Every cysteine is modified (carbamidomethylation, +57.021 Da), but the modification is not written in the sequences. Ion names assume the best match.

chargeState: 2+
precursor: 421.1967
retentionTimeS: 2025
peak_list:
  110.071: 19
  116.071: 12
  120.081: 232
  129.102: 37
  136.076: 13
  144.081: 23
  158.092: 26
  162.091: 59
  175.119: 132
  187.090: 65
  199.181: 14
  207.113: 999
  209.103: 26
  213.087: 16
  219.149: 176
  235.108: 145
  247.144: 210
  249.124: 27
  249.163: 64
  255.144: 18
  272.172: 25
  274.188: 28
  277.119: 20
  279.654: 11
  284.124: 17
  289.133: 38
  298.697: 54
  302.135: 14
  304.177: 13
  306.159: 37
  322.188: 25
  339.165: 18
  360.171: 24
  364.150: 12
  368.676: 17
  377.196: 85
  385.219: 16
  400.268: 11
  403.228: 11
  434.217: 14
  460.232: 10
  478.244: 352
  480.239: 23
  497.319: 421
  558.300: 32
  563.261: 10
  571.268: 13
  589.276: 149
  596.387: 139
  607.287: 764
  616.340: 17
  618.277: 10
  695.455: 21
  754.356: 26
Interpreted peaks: {"175.119": "y1", "306.159": "y2", "377.196": "y3", "478.244": "y4", "607.287": "y5", "754.356": "y6", "235.108": "b2", "364.150": "b3", "158.092": "y1-NH3", "289.133": "y2-NH3", "360.171": "y3-NH3", "460.232": "y4-H2O", "589.276": "y5-H2O", "368.676": "y6-H2O(2+)", "207.113": "a2", "249.124": "int. FE-CO", "277.119": "int. FE", "284.124": "int. ETA-H2O", "302.135": "int. ETA", "120.081": "immonium F"}
Ranked matches:
1. SFETAMR, confident, 99%
Mods: none | Elemental formula: C35H56N10O12S | Precursor mass error: -1.4 ppm | Explained intensity: 65% | Bonds covered: 6 of 6

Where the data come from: Sample species: Homo sapiens. Frag. method: HCD.